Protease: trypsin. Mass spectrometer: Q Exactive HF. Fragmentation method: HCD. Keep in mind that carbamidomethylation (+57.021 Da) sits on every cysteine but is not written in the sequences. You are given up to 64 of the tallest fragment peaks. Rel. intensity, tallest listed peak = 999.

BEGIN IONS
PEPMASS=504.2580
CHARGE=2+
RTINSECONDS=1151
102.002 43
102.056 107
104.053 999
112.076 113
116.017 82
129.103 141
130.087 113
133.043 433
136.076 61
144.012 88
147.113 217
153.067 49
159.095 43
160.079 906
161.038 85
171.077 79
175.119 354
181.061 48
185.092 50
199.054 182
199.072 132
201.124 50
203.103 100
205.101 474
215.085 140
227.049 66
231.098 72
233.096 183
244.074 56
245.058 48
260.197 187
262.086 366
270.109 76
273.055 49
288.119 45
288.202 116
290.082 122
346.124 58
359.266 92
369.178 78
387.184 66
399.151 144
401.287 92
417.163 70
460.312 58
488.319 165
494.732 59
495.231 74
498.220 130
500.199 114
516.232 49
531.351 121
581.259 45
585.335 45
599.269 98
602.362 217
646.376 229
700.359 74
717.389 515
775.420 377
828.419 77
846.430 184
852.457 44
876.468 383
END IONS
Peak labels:
147.113 → y1 +K
260.197 → y2 +I
359.266 → y3 +V
460.312 → y4 +T
531.351 → y5 +A
646.376 → y6 +D
775.420 → y7 +E
876.468 → y8 +T
233.096 → b2 +MT
129.103 → y1-H2O
130.087 → y1-NH3
215.085 → b2-H2O
205.101 → a2
270.109 → internal DAT-H2O
288.119 → internal DAT
346.124 → internal TED
387.184 → internal DATV
417.163 → internal TEDA
102.056 → imm. E
104.053 → imm. M
Best hit: MTEDATVIK, probability 99%
Mods: none | Chemical formula: C42H74N10O16S | Precursor mass error: +0.9 ppm | Explained intensity: 41% | Backbone bonds with an ion: 8 of 8 | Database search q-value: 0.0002 | Measured neutral mass: 1006.501 Da